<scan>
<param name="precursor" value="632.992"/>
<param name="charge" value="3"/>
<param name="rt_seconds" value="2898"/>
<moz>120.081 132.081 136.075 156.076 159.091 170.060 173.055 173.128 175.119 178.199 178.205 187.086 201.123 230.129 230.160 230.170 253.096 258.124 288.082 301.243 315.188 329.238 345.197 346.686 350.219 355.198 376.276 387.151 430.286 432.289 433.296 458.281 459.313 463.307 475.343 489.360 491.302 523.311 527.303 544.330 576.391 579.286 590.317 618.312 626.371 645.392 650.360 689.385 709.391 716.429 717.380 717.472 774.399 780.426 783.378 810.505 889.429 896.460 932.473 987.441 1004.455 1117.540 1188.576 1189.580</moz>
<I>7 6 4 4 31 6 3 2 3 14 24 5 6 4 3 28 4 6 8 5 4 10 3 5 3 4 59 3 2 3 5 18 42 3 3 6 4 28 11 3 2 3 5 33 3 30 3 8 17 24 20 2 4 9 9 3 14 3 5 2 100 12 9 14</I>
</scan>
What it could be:
* [TMT6plex]-VEC[Carbamidomethyl]VGDDIAWM[Oxidation]K[TMT6plex] | very high, 99%
PTMs: a TMT 6/10/11-plex tag on the N-terminus, carbamidomethylation on C3, oxidation on M11 and a TMT 6/10/11-plex tag on K12
Formula: C77[13C]8H135N17[15N]2O25S2
Bonds covered: 11 of 11
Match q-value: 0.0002
Observed mass: 1895.954 Da
Order not shown by the fragments: none
Fragment annotation: immonium W 159.091; internal GD 173.055; internal AW-CO 230.129; whole tag 230.170; internal AW 258.124; internal GDD 288.082; a1 301.243; b1 329.238; y3-NH3++ 346.686; y3++ 355.198; y1 376.276; internal VGDD 387.151; a2 430.286; b2 458.281; y2-CH4SO 459.313; y2 523.311; a3 590.317; b3 618.312; y3-CH4SO 645.392; a4 689.385; y3 709.391; y4-CH4SO 716.429; b4 717.380; b5 774.399; y4 780.426; b6 889.429; b7 1004.455; b8 1117.540; b9 1188.576

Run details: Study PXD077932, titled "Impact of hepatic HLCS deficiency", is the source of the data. The sample analysed here came from Mus musculus. Sample conditions: run type: fraction series; material: liver; genotype: Hlcs floxed; time: 24 h fasted; tmt mix: eGFP-injected control and iCre-injected Hlcs liver knockout; fraction: 2. Protease: trypsin. Acquired on Orbitrap Fusion Lumos with HCD.